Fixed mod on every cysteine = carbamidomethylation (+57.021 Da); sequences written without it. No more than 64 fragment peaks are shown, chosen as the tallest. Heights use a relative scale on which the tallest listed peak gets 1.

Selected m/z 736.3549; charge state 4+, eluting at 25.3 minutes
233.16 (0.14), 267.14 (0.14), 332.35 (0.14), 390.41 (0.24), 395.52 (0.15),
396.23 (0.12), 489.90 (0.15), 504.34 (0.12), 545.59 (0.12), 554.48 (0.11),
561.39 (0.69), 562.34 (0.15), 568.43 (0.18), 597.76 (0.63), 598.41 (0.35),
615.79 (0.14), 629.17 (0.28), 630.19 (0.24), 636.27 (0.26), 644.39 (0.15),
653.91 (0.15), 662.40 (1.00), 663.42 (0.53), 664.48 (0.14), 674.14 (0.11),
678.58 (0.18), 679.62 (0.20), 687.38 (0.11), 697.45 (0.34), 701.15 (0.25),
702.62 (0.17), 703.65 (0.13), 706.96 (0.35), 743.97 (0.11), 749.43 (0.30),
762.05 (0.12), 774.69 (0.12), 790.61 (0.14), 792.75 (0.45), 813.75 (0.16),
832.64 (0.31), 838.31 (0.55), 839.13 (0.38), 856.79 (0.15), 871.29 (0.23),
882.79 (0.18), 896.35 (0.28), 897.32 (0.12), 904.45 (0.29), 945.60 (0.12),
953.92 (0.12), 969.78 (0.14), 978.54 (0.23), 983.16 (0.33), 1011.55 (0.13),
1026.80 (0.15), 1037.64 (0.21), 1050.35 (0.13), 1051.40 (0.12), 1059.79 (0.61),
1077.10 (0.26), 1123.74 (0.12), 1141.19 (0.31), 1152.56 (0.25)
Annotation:
  233.16 b2
  332.35 b3
  390.41 y4
  489.90 y10 2+
  504.34 y5
  561.39 y6
  562.34 y6 iso1
  568.43 b5
  597.76 y18 3+
  644.39 y7-H2O
  662.40 y7
  663.42 y7 iso1
  697.45 b6
  706.96 y21 3+
  790.61 y8
  792.75 y23 3+
  838.31 y24 3+
  896.35 y18 2+
  978.54 y10
  983.16 b18 2+
  1026.80 b19 2+
  1037.64 b9
  1059.79 y21 2+
  1077.10 b20 2+
  1123.74 y22 2+
  1141.19 b21 2+
  1152.56 b10
Putative peptide: TMVVHEKPDDLGRGGNEESTKTGNAGSR [very high, 99%]
PTMs: none; Formula: C118H196N40O46S; Theoretical neutral mass: 2941.3948 Da; Intensity explained: 57%; Protein's organism: Sus scrofa; Residues whose order the peaks leave open: T1-M2, P8-D9, L11-E18, A25-R28

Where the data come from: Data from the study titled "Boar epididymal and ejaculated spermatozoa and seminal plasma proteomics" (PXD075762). The sample under study is from Sus scrofa domesticus. Recorded for this sample: strain: Pietrain; material: ejaculated spermatozoa; health: mature fertile; fraction: gel band 17; extract: SDS extraction, SDS-PAGE in-gel tryptic digest. Digestion: trypsin. The measurements used LTQ Orbitrap Velos as the mass spectrometer and CID for fragmentation. Fragment tolerance: 0.5 m/z.